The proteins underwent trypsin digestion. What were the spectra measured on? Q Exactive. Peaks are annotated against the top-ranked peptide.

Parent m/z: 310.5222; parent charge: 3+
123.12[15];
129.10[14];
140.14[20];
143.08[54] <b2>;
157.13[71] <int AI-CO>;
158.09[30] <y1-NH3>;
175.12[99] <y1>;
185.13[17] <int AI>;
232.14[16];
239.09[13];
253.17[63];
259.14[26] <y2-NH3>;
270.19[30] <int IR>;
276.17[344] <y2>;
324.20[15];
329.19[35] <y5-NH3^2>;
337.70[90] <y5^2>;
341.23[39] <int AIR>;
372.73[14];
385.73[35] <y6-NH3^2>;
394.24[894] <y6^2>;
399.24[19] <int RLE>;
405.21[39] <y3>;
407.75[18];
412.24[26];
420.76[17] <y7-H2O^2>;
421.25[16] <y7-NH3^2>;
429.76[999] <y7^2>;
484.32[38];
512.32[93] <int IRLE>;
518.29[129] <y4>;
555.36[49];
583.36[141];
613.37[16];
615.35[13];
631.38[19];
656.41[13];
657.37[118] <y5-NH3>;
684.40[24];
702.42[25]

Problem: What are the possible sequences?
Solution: AAIRLETR
Match confidence: very strong
Other candidates: none

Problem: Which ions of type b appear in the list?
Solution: b2.